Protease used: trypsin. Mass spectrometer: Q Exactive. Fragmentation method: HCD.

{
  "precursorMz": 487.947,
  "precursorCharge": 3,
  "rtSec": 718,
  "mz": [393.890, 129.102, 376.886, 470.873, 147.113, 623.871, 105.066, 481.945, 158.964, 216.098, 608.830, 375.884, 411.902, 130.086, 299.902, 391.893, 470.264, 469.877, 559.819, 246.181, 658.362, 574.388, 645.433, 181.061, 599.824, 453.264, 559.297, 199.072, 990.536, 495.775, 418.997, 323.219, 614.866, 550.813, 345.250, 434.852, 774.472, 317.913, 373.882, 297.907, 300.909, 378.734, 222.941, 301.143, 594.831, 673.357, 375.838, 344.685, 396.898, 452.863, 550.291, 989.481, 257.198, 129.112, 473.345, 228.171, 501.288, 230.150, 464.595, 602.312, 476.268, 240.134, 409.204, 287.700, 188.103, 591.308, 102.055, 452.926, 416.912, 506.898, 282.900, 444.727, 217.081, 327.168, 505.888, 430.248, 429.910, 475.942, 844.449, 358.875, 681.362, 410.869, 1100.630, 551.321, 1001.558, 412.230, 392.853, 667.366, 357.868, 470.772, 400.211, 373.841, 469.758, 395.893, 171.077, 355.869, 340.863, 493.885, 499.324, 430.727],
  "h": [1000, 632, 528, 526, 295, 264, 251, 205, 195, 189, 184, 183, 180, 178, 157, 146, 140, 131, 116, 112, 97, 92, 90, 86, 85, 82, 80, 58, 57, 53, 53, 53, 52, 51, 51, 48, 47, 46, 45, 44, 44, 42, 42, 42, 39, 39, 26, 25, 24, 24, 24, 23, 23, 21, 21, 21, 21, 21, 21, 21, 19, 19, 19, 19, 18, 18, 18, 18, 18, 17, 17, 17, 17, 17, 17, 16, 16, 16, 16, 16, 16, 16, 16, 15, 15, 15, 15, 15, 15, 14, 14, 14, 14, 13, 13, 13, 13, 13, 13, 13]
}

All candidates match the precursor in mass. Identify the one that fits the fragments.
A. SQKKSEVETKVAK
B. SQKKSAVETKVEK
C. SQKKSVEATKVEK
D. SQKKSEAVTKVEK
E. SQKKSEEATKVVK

Which one? E, SQKKSEEATKVVK. Compare the matched b and y ions: 9 for A, 7 for B, 7 for C, 9 for D and 21 for E.

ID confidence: very strong, 99%
Assignments: 129.102 y1-H2O+; 147.113 y1+; 623.871 y11++; 481.945 precursor-H2O+++; 216.098 b2+; 608.830 b11++; 130.086 y1-NH3+; 559.819 y10++; 246.181 y2+; 658.362 b12++; 574.388 y5+; 645.433 y6+; 599.824 b11-H2O++; 559.297 b10++; 199.072 b2-NH3+; 990.536 y9+; 495.775 y9++; 323.219 y6++; 614.866 y11-H2O++; 550.813 y10-H2O++; 345.250 y3+; 774.472 y7+; 378.734 y7-H2O++; 344.685 b6++; 550.291 b10-H2O++; 989.481 b9+; 473.345 y4+; 228.171 y2-H2O+; 409.204 b7++; 287.700 y5++; 188.103 a2+; 102.055 imm(E); 444.727 b8++; 327.168 b3-NH3+; 1100.630 y10-H2O+